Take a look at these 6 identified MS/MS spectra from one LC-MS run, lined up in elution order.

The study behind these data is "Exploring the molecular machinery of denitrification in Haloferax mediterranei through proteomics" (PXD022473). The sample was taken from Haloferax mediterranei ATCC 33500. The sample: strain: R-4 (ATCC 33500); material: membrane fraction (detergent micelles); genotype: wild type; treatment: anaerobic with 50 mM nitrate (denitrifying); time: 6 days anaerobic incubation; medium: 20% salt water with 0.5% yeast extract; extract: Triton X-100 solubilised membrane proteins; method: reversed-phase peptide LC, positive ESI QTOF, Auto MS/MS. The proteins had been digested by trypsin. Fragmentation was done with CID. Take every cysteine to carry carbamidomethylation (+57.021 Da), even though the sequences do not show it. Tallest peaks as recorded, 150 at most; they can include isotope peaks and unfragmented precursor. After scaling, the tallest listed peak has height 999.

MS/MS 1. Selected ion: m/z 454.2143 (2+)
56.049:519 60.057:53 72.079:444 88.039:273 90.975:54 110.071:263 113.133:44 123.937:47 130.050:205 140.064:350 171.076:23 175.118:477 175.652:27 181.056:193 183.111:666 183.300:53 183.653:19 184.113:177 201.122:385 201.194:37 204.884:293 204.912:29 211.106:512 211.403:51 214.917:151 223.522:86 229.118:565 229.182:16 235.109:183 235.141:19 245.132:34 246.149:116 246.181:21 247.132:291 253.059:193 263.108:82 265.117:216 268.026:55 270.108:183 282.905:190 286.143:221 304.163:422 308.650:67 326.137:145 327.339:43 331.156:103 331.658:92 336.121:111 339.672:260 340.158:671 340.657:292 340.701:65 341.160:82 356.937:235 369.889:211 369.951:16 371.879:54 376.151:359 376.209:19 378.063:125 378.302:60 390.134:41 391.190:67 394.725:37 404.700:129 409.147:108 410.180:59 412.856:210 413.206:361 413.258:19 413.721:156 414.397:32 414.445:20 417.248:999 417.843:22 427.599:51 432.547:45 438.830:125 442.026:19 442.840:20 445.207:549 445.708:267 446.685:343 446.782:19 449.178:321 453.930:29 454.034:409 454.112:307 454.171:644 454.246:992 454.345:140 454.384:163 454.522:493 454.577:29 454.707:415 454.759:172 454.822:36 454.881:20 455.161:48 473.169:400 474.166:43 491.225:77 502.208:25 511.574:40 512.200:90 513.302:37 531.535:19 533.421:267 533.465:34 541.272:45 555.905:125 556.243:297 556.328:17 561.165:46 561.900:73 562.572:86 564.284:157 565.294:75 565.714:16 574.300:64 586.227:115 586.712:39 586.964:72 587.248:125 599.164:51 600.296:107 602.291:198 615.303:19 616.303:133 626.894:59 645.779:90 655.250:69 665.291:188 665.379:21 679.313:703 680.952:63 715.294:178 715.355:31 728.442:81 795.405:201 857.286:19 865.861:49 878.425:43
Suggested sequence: EVDM[+15.9949]LER (confidence 0.98)
PTMs: oxidation on M4; Precursor error: +2.6 ppm
Explained peaks:
175.118 → y1
304.163 → y2
417.248 → y3
564.284 → y4
679.313 → y5
340.158 → y5^2
229.118 → b2
331.156 → y5-H2O^2
211.106 → b2-H2O
326.137 → b3-H2O
473.169 → b4-H2O
715.294 → b6-H2O
201.122 → a2
445.207 → precursor-H2O^2
72.079 → V immonium
88.039 → D immonium
340.657 → y5^2 M+1
341.160 → y5^2 M+2
445.708 → precursor-H2O^2 M+1

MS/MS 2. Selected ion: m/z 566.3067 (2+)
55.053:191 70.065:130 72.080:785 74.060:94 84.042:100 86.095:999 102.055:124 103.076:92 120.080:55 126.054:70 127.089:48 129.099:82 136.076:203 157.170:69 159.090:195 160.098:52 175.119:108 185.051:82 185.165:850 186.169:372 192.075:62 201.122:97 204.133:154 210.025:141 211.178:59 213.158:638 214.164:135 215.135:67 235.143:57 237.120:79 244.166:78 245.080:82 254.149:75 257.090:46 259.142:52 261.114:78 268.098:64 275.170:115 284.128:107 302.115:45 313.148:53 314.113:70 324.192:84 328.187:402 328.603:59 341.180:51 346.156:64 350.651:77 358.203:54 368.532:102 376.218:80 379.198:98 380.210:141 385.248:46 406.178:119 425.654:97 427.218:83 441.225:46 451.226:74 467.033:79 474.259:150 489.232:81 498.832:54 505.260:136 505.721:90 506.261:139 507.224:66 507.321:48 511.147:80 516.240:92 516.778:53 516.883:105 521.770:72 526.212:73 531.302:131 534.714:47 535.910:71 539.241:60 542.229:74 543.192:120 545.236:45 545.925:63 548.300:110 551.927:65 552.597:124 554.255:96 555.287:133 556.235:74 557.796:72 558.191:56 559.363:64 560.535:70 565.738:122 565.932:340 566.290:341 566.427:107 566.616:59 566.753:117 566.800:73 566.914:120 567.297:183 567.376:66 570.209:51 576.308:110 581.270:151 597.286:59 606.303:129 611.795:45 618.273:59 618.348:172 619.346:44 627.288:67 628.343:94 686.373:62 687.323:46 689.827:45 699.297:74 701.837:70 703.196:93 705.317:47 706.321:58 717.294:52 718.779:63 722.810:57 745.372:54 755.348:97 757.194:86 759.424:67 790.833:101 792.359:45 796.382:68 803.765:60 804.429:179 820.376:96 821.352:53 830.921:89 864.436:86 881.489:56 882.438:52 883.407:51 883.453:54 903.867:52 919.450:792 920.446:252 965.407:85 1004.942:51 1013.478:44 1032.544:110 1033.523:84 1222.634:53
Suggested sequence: VLDWLETAGK (confidence 0.99)
PTMs: none; Precursor error: +1.5 ppm
Explained peaks:
204.133 → y2
275.170 → y3
376.218 → y4
505.260 → y5
618.348 → y6
804.429 → y7
919.450 → y8
1032.544 → y9
516.778 → y9^2
213.158 → b2
328.187 → b3
358.203 → y4-H2O
451.226 → y8-H2O^2
185.165 → a2
557.796 → precursor-NH3^2
302.115 → internal DW
72.080 → V immonium
74.060 → T immonium
86.095 → L/I immonium
102.055 → E immonium
159.090 → W immonium
619.346 → y6 M+1
920.446 → y8 M+1

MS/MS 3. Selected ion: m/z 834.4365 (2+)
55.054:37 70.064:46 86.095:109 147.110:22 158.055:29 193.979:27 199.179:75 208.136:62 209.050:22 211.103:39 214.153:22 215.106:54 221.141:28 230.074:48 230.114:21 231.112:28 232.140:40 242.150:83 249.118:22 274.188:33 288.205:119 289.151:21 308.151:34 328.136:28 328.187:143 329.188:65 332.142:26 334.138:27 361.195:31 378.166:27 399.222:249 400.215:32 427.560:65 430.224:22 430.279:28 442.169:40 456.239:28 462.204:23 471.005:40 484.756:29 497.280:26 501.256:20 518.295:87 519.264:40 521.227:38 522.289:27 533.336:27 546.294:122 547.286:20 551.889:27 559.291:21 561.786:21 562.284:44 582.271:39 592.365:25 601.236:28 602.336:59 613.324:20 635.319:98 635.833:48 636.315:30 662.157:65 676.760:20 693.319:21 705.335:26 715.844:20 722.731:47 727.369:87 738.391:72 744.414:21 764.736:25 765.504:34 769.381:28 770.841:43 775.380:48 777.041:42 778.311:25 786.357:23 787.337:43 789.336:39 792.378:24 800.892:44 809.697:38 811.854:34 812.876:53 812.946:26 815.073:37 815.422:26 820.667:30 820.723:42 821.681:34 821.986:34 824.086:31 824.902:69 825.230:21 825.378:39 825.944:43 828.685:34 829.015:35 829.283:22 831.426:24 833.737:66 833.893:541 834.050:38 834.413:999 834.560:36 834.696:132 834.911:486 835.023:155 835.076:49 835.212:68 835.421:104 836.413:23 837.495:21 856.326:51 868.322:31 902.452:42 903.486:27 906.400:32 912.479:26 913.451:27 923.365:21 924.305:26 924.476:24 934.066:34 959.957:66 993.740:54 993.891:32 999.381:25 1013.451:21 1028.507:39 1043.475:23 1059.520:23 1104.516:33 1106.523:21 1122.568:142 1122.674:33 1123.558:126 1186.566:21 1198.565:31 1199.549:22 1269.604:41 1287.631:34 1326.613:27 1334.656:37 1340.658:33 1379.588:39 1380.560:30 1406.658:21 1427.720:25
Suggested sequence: DVLAFPTWPHETVR (confidence 0.90)
PTMs: none; Precursor error: +7.0 ppm
Explained peaks:
274.188 → y2
738.391 → y6
924.476 → y7
1122.568 → y9
561.786 → y9^2
635.319 → y10^2
1340.658 → y11
727.369 → y12^2
215.106 → b2
328.187 → b3
399.222 → b4
546.294 → b5
912.479 → b8-H2O
518.295 → a5
70.064 → P immonium
86.095 → L/I immonium
329.188 → b3 M+1

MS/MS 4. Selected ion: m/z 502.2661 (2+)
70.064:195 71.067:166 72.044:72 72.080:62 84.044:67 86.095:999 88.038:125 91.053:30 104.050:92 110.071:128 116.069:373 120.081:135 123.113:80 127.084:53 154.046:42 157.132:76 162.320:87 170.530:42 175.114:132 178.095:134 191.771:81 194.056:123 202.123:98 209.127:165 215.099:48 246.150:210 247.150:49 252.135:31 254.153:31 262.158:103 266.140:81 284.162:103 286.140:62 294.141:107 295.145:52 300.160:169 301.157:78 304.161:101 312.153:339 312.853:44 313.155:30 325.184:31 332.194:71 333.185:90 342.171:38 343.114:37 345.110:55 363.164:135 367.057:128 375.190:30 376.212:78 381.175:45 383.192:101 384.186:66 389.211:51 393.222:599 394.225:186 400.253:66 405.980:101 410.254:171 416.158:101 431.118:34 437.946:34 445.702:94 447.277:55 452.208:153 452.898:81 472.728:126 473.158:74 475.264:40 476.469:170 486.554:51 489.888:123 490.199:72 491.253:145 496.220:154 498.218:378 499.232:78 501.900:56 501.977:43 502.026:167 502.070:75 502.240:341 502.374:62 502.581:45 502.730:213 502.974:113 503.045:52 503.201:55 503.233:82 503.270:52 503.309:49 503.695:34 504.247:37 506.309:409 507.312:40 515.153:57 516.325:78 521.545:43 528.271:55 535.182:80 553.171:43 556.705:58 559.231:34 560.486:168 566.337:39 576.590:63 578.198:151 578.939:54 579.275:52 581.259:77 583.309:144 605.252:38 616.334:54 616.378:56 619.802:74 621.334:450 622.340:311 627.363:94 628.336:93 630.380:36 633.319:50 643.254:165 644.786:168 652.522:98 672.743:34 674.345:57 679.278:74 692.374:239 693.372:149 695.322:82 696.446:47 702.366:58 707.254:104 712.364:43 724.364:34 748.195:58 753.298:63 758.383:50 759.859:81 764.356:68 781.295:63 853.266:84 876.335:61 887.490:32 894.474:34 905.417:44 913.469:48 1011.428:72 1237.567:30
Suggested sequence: [-17.0265]-QSLADLFAR (confidence 0.99)
PTMs: cyclisation to pyroglutamate on the N-terminus; Precursor error: +4.2 ppm
Explained peaks:
393.222 → y3
506.309 → y4
621.334 → y5
692.374 → y6
312.153 → b3
383.192 → b4
498.218 → b5
758.383 → b7
294.141 → b3-H2O
84.044 → a1
284.162 → a3
332.194 → internal LFA
86.095 → L/I immonium
88.038 → D immonium
120.081 → F immonium
313.155 → b3 M+1
394.225 → y3 M+1
507.312 → y4 M+1
622.340 → y5 M+1
693.372 → y6 M+1

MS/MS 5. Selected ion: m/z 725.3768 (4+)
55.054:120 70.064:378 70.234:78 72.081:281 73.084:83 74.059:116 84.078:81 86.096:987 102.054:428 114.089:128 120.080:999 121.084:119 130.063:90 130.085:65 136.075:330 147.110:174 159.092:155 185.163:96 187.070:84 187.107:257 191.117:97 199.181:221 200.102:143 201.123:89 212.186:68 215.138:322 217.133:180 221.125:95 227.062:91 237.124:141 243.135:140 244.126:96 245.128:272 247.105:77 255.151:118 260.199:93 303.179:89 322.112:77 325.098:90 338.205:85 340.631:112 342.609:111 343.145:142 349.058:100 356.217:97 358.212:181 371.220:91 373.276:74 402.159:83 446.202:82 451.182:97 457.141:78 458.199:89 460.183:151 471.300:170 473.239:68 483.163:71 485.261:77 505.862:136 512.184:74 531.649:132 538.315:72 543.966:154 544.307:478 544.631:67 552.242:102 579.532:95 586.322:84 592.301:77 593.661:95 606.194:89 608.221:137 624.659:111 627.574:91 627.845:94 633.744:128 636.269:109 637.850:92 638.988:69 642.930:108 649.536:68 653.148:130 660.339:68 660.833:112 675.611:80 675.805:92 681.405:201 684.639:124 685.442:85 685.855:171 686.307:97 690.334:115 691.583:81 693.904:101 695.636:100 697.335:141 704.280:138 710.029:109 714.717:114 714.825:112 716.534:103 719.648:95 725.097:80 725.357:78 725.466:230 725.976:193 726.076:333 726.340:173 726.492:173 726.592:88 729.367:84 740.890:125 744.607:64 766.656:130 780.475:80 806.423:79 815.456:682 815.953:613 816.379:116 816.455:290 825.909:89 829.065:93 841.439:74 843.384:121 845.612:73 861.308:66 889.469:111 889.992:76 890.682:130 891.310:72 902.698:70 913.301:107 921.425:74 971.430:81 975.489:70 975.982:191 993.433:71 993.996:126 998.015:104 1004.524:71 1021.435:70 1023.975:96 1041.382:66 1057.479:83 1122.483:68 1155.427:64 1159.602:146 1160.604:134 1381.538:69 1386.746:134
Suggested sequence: EILEYEEDTFPFLLDTYVGNHLLK (confidence 0.90)
PTMs: none; Precursor error: +14.0 ppm
Explained peaks:
147.110 → y1
74.059 → y1^2
260.199 → y2
373.276 → y3
681.405 → y6
780.475 → y7
1159.602 → y10
815.456 → y14^2
543.966 → y14^3
243.135 → b2
356.217 → b3
485.261 → b4
1021.435 → b8
1122.483 → b9
130.085 → y1-NH3
627.845 → y11-H2O^2
338.205 → b3-H2O
102.054 → a1
215.138 → a2
993.433 → a8
358.212 → internal PFL
586.322 → internal PFLLD
70.064 → P immonium
72.081 → V immonium
86.096 → L/I immonium
120.080 → F immonium
136.075 → Y immonium
121.084 → F immonium M+1
815.953 → y14^2 M+1
816.455 → y14^2 M+2
1160.604 → y10 M+1

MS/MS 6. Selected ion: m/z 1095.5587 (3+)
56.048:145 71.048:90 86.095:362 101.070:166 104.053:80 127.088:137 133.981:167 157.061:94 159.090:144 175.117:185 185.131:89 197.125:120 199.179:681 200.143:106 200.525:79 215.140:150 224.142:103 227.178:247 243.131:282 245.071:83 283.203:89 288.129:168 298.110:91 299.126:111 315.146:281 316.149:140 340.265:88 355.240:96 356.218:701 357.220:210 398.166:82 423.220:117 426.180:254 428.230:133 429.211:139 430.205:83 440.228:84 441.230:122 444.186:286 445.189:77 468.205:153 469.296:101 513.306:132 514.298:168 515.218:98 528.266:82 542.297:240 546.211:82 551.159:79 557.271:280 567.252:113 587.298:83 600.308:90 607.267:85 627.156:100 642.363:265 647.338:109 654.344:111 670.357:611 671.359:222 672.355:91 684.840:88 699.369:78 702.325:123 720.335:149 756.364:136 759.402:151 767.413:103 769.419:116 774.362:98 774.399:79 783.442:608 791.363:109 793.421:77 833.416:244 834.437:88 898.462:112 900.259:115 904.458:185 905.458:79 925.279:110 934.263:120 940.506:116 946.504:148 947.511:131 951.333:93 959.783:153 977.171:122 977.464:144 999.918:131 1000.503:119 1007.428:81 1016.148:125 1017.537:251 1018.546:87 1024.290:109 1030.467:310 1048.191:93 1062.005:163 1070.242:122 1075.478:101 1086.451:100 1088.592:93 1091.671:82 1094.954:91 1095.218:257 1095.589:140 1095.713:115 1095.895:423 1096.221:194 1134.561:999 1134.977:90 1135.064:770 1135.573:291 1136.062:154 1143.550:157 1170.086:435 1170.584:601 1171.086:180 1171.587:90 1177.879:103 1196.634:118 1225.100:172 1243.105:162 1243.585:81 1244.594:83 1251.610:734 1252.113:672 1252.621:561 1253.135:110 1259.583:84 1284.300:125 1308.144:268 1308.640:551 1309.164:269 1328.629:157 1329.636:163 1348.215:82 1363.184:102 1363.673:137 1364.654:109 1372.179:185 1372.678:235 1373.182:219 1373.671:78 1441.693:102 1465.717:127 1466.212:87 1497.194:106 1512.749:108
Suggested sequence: LIEWQIYAPTLESDLALANIAQDEFGHAR (confidence 0.90)
PTMs: none; Precursor error: +0.9 ppm
Explained peaks:
175.117 → y1
440.228 → y4
587.298 → y5
1030.467 → y9
1143.550 → y10
1328.629 → y12
1441.693 → y13
1512.749 → y14
1134.561 → y21^2
1170.086 → y22^2
1251.610 → y23^2
1308.144 → y24^2
1372.179 → y25^2
227.178 → b2
356.218 → b3
542.297 → b4
670.357 → b5
783.442 → b6
946.504 → b7
1017.537 → b8
1243.105 → y23-NH3^2
1363.184 → y25-H2O^2
1000.503 → b8-NH3
199.179 → a2
514.298 → a4
642.363 → a5
215.140 → internal TL
243.131 → internal IE
315.146 → internal WQ
316.149 → internal SDL
428.230 → internal WQI
429.211 → internal IEW
441.230 → internal PTLE
444.186 → internal EWQ
445.189 → internal LESD
528.266 → internal PTLES
557.271 → internal IEWQ
86.095 → L/I immonium
101.070 → Q immonium
159.090 → W immonium
357.220 → b3 M+1
671.359 → b5 M+1
947.511 → b7 M+1
1018.546 → b8 M+1
1135.064 → y21^2 M+1
1135.573 → y21^2 M+2
1170.584 → y22^2 M+1
1171.086 → y22^2 M+2
1171.587 → y22^2 M+3
1252.113 → y23^2 M+1
1252.621 → y23^2 M+2
1308.640 → y24^2 M+1
1329.636 → y12 M+1
1372.678 → y25^2 M+1
1373.182 → y25^2 M+2
1373.671 → y25^2 M+3